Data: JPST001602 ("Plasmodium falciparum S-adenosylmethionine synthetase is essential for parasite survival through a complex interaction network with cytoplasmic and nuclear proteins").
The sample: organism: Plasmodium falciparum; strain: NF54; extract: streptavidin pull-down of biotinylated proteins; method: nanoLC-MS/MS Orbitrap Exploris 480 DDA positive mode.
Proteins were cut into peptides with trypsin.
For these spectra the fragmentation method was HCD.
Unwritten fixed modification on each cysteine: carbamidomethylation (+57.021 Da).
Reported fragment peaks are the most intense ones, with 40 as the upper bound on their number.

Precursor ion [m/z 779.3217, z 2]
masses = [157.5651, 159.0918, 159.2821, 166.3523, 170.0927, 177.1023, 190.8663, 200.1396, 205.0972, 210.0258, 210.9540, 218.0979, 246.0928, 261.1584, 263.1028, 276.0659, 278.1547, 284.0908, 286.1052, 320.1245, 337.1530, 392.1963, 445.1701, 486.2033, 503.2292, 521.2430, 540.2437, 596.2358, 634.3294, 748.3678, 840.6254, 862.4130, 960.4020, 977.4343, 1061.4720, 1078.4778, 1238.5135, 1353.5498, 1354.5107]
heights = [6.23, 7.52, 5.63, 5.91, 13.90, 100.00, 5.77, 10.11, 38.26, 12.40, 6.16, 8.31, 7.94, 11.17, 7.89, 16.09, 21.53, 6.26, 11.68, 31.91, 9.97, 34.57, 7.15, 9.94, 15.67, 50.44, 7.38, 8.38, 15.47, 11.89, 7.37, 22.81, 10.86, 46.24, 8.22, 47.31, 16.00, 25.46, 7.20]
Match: GFDCTDNNIENMK
ID confidence: 99%
Next best: n/a
Elemental formula: C62H96N18O25S2 | Share of listed intensity explained: 78% | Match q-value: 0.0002
Identified fragments:
177.1023 → a2
521.2430 → y4
1078.4778 → y9
977.4343 → y8
205.0972 → b2
392.1963 → y3
320.1245 → b3
1353.5498 → y11
862.4130 → y7
278.1547 → y2
276.0659 → int DC
1238.5135 → y10
503.2292 → y4-18
634.3294 → y5
748.3678 → y6
960.4020 → y8-17
218.0979 → int NM-28
1061.4720 → y9-17
246.0928 → int NM
263.1028 → int FD
445.1701 → int TDNN